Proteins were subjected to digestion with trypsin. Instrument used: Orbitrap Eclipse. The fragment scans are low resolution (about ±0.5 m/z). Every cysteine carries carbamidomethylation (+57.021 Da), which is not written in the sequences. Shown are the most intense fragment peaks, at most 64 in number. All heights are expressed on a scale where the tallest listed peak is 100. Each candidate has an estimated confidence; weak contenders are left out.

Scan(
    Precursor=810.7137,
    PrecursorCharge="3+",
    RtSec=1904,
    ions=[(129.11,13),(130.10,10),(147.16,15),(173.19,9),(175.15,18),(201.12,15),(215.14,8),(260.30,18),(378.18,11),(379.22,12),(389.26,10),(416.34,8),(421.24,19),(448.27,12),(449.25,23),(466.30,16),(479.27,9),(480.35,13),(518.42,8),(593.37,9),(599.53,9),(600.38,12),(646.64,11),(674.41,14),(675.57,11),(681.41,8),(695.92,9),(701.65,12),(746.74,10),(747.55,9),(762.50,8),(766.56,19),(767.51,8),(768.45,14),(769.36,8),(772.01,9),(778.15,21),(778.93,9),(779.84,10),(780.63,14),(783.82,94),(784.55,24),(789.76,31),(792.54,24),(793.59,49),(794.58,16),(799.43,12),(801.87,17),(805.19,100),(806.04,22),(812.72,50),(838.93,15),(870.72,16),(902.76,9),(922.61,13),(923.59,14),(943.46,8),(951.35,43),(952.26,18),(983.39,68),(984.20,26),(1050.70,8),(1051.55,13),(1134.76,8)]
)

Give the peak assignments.
y(1)+ at 147.16, y(2)+ at 260.30, y(3)+ at 389.26, y(4)+ at 518.42, y(5)+ at 646.64, y(6)+ at 793.59, y(7)+ at 922.61, y(8)+ at 1050.70, y(9)++ at 599.53, y(14)++ at 870.72, y(17)++ at 983.39, y(18)++ at 1051.55, y(18)+++ at 701.65, y(20)+++ at 768.45, b(4)+ at 466.30, b(18)+++ at 681.41, y(1)-H2O+ at 129.11, b(4)-H2O+ at 448.27, b(4)-NH3+ at 449.25, b(7)-NH3+ at 674.41, precursor-H2O+++ at 805.19, y(6)+ iso1 at 794.58

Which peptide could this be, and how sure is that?
QAEHPGAPTQSEM(ox)KEFQEEIK
Certainty: 99%

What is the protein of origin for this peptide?
Microneme protein MIC5 (MIC5, S8GAQ8), residues 68 to 88.